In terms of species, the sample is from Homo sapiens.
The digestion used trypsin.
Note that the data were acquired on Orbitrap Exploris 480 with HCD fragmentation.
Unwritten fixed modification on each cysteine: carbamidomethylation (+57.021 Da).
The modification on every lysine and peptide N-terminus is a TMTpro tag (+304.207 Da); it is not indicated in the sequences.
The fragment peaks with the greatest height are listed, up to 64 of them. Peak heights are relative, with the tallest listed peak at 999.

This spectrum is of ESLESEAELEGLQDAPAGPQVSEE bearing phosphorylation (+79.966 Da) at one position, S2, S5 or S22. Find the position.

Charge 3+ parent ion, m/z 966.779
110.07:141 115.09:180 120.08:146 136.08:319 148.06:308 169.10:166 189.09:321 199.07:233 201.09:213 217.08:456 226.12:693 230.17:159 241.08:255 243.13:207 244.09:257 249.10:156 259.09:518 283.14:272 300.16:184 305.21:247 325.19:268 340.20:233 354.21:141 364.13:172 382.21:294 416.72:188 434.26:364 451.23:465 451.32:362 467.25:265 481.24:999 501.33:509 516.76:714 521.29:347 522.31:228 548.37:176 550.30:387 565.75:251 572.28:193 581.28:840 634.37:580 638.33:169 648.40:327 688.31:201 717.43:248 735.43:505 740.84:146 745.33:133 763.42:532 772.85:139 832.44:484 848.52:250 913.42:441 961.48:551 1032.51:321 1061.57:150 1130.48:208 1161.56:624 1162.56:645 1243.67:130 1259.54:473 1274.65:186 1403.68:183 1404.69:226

Placement on S5 fits b2 at 521.29, b3 at 634.37 and b4 at 763.42; placement on S2 does not. Judged by y6 at 688.31, y9 at 913.42 and b8 at 1259.54, the fit is to S5 and not to S22. S5 carries the modification: ESLES(ph)EAELEGLQDAPAGPQVSEE.

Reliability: 0.99
Fragment assignments: 148.06 (y1), 364.13 (y3), 688.31 (y6), 745.33 (y7), 913.42 (y9), 434.26 (b1), 521.29 (b2), 634.37 (b3), 763.42 (b4), 1259.54 (b8), 259.09 (y2-H2O), 832.44 (b5-H3PO4), 961.48 (b6-H3PO4), 1032.51 (b7-H3PO4), 1161.56 (b8-H3PO4), 1274.65 (b9-H3PO4), 1403.68 (b10-H3PO4), 226.12 (internal PAG), 283.14 (internal GPQ), 300.16 (internal LEG), 325.19 (internal PQV), 382.21 (internal GPQV), 451.23 (internal PAGPQ), 550.30 (internal PAGPQV), 305.21 (whole tag), 1162.56 (b8-H3PO4 isotope), 1404.69 (b10-H3PO4 isotope)